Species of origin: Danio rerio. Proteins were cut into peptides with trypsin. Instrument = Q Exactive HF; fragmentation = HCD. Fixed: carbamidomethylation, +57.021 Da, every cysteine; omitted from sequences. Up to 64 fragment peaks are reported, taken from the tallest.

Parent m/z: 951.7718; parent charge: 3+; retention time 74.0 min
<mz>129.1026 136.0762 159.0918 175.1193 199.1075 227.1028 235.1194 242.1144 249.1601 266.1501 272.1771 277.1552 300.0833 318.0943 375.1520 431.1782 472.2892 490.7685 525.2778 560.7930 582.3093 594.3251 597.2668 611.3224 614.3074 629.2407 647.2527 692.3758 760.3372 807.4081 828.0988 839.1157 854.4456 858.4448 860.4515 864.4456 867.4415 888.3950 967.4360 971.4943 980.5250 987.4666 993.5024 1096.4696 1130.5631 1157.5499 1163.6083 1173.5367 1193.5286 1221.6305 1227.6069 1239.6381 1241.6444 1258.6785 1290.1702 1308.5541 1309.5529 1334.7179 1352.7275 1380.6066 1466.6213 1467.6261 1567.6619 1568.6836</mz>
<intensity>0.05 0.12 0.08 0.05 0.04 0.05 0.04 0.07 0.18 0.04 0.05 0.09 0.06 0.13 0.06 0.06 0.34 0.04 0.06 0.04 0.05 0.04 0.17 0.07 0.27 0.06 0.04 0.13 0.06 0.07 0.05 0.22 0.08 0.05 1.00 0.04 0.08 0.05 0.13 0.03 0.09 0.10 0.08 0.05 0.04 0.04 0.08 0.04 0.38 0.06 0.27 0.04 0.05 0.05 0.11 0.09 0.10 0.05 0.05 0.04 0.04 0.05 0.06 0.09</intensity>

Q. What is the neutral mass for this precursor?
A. 2852.294 Da [(m/z − 1.00728) × 3].

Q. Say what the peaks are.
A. {"1193.5286": "y10", "472.2892": "y4", "597.2668": "y10²⁺", "692.3758": "y6", "318.0943": "b3", "967.4360": "y8", "136.0762": "Imm-Y", "1309.5529": "y11 isotope", "987.4666": "b9", "1308.5541": "y11", "159.0918": "Imm-W", "807.4081": "y7", "760.3372": "b7", "375.1520": "int. TSAD", "431.1782": "b4", "300.0833": "b3-H2O", "1567.6619": "y14", "629.2407": "b6-H2O", "888.3950": "b8", "1096.4696": "y9", "1467.6261": "y13 isotope", "175.1193": "y1", "1466.6213": "y13", "647.2527": "b6", "1173.5367": "b10"}

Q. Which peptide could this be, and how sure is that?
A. DSDLSELQVWITSADPECDGYPSLR (very high, 99%)

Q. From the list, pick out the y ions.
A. y1, y4, y6, y7, y8, y9, y10, y11, y13 and y14.

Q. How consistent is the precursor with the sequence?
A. The mass error is +4.4 ppm, as the calculated m/z is 951.7676.

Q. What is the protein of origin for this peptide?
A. Beta-hexosaminidase (hexb, A0A8M2BJ34), residues 102 to 126.

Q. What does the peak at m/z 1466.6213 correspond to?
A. You are looking at y13 at m/z 1466.6213, which corresponds to the last 13 residues (SADPECDGYPSLR), charge 1+.